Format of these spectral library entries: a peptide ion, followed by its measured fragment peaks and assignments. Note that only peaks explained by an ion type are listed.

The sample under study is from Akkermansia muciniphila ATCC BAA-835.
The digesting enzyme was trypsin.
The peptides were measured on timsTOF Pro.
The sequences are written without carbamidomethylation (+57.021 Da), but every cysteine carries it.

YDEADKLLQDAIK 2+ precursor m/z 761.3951
279.097 1 b2
408.139 2 b3
446.259 1 y4
574.317 2 y5
594.203 2 b5
687.401 3 y6
800.484 3 y7
835.380 2 b7
928.579 1 y8
948.463 1 b8
1043.604 2 y9
1114.644 2 y10
1191.551 2 b10
1225.672 1 y11-H2O
1243.685 5 y11
1262.588 2 b11
1358.711 3 y12
1521.781 100 prec
Confidence: firm, 99%